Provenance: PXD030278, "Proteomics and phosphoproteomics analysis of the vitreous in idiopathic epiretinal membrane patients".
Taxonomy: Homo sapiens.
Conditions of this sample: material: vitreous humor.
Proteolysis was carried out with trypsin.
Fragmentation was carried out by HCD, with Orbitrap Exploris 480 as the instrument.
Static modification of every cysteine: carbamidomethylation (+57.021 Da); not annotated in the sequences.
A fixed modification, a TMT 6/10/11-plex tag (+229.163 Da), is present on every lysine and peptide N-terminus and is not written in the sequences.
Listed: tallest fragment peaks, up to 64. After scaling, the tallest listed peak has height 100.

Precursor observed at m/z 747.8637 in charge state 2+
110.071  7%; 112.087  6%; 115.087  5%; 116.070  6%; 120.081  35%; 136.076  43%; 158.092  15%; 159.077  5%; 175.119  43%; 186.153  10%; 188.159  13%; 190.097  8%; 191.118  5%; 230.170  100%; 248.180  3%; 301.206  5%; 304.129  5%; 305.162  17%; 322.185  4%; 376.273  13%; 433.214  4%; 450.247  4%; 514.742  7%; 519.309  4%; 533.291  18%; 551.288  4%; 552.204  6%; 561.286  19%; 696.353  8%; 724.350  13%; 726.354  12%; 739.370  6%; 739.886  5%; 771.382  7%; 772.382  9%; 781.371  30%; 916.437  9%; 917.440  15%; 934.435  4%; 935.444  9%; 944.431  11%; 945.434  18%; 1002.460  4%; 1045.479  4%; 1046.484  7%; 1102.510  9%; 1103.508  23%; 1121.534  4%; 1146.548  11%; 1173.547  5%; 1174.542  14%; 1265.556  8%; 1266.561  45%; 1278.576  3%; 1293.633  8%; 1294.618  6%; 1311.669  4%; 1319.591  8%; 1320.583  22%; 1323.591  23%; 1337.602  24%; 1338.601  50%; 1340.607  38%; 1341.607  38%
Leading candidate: E(-18.01)GYYGYTGAFR
Estimated confidence: fairly high, 85%
Also possible: none in contention
Calculated monoisotopic mass: 1493.7142 Da
Mass error: -0.9 ppm
Cleavages seen: 8 of 10
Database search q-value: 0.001
From protein: Serotransferrin (TF, P02787)
Neutral mass: 1493.713 Da
Identified fragments:
m/z 112.087: imm R-NH3
m/z 120.081: imm F
m/z 136.076: imm Y
m/z 158.092: y1-NH3
m/z 175.119: y1
m/z 230.170: intact tag
m/z 305.162: y2-NH3
m/z 322.185: y2
m/z 433.214: y4-NH3
m/z 450.247: y4
m/z 533.291: a3
m/z 551.288: y5
m/z 561.286: b3
m/z 696.353: y6-H2O
m/z 724.350: b4
m/z 771.382: y7
m/z 781.371: b5
m/z 916.437: y8-H2O
m/z 934.435: y8
m/z 944.431: b6
m/z 1045.479: b7
m/z 1102.510: b8
m/z 1173.547: b9